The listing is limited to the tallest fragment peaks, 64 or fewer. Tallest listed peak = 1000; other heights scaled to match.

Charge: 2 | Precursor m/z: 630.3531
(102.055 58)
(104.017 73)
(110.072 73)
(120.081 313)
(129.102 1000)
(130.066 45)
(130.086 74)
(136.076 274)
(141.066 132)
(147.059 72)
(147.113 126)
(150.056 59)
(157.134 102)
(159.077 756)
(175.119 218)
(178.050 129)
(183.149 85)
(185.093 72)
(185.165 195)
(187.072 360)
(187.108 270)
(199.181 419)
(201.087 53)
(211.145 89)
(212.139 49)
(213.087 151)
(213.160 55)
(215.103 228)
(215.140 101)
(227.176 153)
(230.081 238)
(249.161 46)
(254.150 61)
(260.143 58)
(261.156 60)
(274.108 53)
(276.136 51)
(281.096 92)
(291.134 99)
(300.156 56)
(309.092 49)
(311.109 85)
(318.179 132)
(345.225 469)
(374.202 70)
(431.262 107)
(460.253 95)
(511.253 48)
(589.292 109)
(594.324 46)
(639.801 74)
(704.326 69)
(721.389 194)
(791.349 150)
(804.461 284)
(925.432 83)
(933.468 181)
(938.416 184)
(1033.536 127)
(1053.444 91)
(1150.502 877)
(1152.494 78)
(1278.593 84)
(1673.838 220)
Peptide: LLNDPLYIGNK
Confidence: confident
Modifications: none
Share of listed intensity explained: 28%
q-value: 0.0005
Source protein: NAD-dependent malic enzyme 2 (maeA, P45868)
Residues: 224-234
Observed mass: 1258.692 Da
Stretches of unproven order: P5-L6
Identified fragments: y1-H2O = 129.102, a2 = 199.181, y7 = 804.461, immonium Y = 136.076, b2 = 227.176, y3 = 318.179, y9 = 1033.536, y1 = 147.113, y4 = 431.262, y8²⁺ = 460.253, y1-NH3 = 130.086, y2 = 261.156, y5 = 594.324

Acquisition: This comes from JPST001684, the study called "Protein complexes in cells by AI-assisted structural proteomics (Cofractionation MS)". The sample is from Bacillus subtilis subsp. subtilis str. 168. Sample conditions: strain: 168. The proteins underwent trypsin digestion. Tandem mass spectra were obtained on Q Exactive.